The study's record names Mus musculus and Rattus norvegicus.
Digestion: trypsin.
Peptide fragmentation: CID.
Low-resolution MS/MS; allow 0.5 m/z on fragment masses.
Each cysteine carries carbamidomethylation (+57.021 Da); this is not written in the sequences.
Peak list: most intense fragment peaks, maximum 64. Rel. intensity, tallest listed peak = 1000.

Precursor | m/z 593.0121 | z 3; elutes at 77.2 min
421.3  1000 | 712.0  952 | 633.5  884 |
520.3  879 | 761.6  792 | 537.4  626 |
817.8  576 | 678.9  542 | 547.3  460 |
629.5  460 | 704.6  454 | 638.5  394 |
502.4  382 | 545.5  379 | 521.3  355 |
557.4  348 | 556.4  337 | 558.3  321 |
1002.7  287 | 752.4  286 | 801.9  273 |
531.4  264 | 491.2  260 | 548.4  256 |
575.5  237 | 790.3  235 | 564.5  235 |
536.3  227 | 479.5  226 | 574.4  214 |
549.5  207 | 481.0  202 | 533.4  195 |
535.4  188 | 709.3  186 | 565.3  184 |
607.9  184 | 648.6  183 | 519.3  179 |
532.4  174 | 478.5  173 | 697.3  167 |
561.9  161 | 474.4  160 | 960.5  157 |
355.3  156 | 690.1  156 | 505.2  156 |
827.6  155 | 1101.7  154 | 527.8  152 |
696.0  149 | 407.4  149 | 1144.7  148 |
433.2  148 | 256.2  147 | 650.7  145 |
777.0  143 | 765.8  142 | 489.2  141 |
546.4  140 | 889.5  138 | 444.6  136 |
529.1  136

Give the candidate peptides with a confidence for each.
AAIVFPMMVLALVFVR
Reliability: confident
Other possibilities: -

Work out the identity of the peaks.
y3	421.3
y12^2	712.0
y5	633.5
y4	520.3
y13^2	761.6
b10^2	537.4
y7 or y14^2	817.8
b13^2	678.9
b12^2	629.5
y6	704.6
y11^2	638.5
b5	502.4
y4 isotope	521.3
b15^2	801.9
b9^2	481.0
a5	474.4
b9	960.5
b4	355.3
b11	1144.7
b3	256.2

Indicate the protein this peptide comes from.
Sodium-driven chloride bicarbonate exchanger (Slc4a10, Q5DTL9, Mus musculus), residues 1005 to 1020; the same sequence is also encoded elsewhere (other genes: 3).

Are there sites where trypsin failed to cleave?
Zero.

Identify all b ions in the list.
b3, b4, b5, b9, b10, b11, b12, b13 and b15.